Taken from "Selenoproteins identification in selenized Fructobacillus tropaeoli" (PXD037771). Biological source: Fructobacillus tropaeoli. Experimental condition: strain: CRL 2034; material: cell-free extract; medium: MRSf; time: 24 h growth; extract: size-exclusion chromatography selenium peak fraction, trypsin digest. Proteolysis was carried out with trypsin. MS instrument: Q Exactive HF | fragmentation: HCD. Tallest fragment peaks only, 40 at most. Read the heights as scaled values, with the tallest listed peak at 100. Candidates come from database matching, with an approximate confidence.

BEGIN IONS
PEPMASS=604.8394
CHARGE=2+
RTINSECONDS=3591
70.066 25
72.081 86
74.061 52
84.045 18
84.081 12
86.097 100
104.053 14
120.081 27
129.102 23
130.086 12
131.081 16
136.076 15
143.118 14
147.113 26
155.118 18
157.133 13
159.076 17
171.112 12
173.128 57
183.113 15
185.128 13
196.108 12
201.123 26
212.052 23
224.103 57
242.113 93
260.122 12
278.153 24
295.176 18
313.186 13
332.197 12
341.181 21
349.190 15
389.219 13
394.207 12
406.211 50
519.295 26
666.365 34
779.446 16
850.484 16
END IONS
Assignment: GTTVAIFLGAMK (0.99)
Bond coverage: 10 of 11; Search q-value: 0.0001; Observed mass: 1207.664 Da; Order not shown by the fragments: G1-T2
Assignments: 147.113 y1, 278.153 y2, 349.190 y3, 406.211 y4, 519.295 y5, 666.365 y6, 779.446 y7, 850.484 y8, 159.076 b2, 260.122 b3, 129.102 y1-H2O, 130.086 y1-NH3, 242.113 b3-H2O, 341.181 b4-H2O, 131.081 a2, 143.118 int(VA-CO), 157.133 int(AI-CO), 171.112 int(VA), 173.128 int(TV-CO), 183.113 int(TV-H2O), 185.128 int(AI), 201.123 int(TV), 332.197 int(AIF), 389.219 int(FLGA), 72.081 imm(V), 74.061 imm(T), 84.081 imm(K-NH3), 86.097 imm(L/I), 104.053 imm(M), 120.081 imm(F)